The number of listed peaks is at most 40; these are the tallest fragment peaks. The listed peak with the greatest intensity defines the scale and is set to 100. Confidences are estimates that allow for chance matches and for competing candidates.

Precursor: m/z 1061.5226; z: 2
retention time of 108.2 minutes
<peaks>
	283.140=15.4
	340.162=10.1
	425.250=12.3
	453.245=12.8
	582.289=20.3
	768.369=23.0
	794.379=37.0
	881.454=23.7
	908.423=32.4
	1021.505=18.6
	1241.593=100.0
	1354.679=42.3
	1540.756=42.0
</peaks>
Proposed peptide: PGQGLEWIGYINPYNDGTK, probability 0.90
Modifications: none
Formula: C97H140N24O30
Theoretical neutral mass: 2121.0167 Da
Mass error: +6.6 ppm
Explained intensity: 100%
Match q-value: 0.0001
Order not shown by the fragments: P1-Q3, G9-Y10, P13-K19
Annotation:
<peaks>
	283.140=15.4 "b3"
	340.162=10.1 "b4"
	425.250=12.3 "a5"
	453.245=12.8 "b5"
	582.289=20.3 "b6"
	768.369=23.0 "b7"
	794.379=37.0 "y7"
	881.454=23.7 "b8"
	908.423=32.4 "y8"
	1021.505=18.6 "y9"
	1241.593=100.0 "y11"
	1354.679=42.3 "y12"
	1540.756=42.0 "y13"
</peaks>

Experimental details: Proteolysis was carried out with trypsin. The experiment used LTQ Orbitrap Elite as its mass spectrometer.